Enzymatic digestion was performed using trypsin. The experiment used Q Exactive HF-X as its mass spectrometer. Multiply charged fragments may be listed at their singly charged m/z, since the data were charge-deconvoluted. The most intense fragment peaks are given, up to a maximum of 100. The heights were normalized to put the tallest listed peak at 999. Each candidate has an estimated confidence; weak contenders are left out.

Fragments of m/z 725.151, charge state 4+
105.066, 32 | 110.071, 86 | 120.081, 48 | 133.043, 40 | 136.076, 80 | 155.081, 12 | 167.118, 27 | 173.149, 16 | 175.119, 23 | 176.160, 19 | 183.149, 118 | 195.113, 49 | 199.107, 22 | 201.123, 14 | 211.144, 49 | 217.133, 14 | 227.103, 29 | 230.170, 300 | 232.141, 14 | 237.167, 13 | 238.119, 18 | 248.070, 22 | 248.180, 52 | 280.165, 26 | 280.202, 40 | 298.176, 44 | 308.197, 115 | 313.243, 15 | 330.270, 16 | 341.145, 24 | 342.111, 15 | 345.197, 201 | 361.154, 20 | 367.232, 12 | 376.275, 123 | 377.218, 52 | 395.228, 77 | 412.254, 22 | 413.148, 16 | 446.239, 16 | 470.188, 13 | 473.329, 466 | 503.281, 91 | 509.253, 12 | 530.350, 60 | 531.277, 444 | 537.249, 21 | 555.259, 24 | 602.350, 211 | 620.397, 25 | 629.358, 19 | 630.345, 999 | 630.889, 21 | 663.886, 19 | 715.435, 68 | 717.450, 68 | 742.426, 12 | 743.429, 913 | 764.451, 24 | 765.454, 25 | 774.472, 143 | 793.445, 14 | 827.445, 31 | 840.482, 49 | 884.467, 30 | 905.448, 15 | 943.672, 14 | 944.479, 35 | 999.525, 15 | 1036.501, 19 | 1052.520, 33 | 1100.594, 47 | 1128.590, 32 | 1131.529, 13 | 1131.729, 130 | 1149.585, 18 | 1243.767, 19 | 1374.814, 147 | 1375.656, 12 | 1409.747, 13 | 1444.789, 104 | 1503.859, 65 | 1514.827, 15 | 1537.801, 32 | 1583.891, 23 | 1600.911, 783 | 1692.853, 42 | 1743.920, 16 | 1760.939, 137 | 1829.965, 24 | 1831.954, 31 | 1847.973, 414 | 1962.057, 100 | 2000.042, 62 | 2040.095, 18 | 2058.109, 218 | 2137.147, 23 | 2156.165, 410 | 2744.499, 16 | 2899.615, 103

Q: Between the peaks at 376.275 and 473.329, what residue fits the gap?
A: Taking the difference yields 97.054, in agreement with proline (P), residue mass 97.053.

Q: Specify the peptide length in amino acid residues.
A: The peptide has 19 residues.

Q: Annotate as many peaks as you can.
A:
| m/z | ion |
|---|---|
| 376.28 | y1 +K(tmt) |
| 473.33 | y2 +P |
| 237.17 | y2^2 |
| 620.40 | y3 +F |
| 717.45 | y4 +P |
| 774.47 | y5 +G |
| 1131.73 | y6 +K(tmt) |
| 630.89 | y7^2 +E |
| 1374.81 | y8 +N |
| 1503.86 | y9 +E |
| 1600.91 | y10 +P |
| 1760.94 | y11 +C(cam) |
| 1847.97 | y12 +S |
| 2058.11 | y14 +PI |
| 345.20 | b1 +(tmt)-D |
| 531.28 | b2 +W |
| 630.35 | b3 +V |
| 743.43 | b4 +I |
| 840.48 | b5 +P |
| 1583.89 | y10-17 |
| 1743.92 | y11-17 |
| 1829.97 | y12-18 |
| 2040.10 | y14-18 |
| 2137.15 | y15-18 |
| 503.28 | a2 |
| 602.35 | a3 |
| 715.44 | a4 |
| 155.08 | int GP |
| 167.12 | int PP-28 |
| 183.15 | int IP-28 |
| 195.11 | int PP |
| 199.11 | int PE-28 |
| 201.12 | int IS |
| 211.14 | int IP |
| 227.10 | int PE |
| 248.07 | int SC(cam) |
| 280.17 | int PIS-18 |
| 298.18 | int PIS |
| 308.20 | int IPP |
| 341.15 | int PEN |
| 361.15 | int ISC(cam) |
| 395.23 | int PPIS |
| 470.19 | int PENE |
| 555.26 | int PPISC(cam) |
| 827.45 | int PENEK(tmt) |
| 884.47 | int PENEK(tmt)G |
| 120.08 | imm F |
| 133.04 | imm C(cam) |
| 230.17 | intact tag |

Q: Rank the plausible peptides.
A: (tmt)-DWVIPPISC(cam)PENEK(tmt)GPFPK(tmt)
Confidence: 0.99

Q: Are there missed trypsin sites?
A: 1 (after K14).

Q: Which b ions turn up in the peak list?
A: b1, b2, b3, b4 and b5.

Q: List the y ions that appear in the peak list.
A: y1, y2, y3, y4, y5, y6, y7, y8, y9, y10, y11, y12 and y14.

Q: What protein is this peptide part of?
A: Cadherin-1 (CDH1, P12830), residues 155 to 173.